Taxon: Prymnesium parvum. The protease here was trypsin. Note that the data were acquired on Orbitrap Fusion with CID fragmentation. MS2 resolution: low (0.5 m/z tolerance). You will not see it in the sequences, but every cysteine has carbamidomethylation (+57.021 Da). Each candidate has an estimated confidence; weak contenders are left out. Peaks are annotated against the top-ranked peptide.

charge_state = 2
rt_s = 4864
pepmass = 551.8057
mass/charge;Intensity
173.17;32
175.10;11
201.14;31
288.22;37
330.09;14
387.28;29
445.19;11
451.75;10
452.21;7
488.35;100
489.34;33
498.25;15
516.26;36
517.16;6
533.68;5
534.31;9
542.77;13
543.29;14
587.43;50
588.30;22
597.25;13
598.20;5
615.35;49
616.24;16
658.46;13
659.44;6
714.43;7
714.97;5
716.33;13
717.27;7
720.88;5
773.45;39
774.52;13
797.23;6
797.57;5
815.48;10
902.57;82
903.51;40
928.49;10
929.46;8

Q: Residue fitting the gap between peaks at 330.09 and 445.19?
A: With a residue mass of 115.03, aspartate (D) matches the gap of 115.10.

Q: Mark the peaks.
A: 175.10: y1; 288.22: y2; 387.28: y3; 488.35: y4; 587.43: y5; 658.46: y6; 773.45: y7; 902.57: y8; 451.75: y8(2+); 201.14: b2; 330.09: b3; 445.19: b4; 516.26: b5; 615.35: b6; 716.33: b7; 815.48: b8; 928.49: b9; 498.25: b5-18; 597.25: b6-18; 797.57: b8-18; 173.17: a2; 542.77: precursor-18(2+); 489.34: y4+i; 517.16: b5+i; 588.30: y5+i; 598.20: b6-18+i; 616.24: b6+i; 659.44: y6+i; 717.27: b7+i; 774.52: y7+i; 903.51: y8+i

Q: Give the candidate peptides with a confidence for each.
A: SLEDAVTVLR
Reliability: 99%
Could also be: n/a

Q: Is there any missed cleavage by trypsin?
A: There are none.

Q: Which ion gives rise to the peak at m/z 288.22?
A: The peak at m/z 288.22 belongs to y2, i.e. the last 2 residues (LR), charge 1+.

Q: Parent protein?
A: Transmembrane 9 superfamily member (AB1Y20_023645, A0AB34JEW4), residues 105 to 114.

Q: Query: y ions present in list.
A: y1, y2, y3, y4, y5, y6, y7 and y8.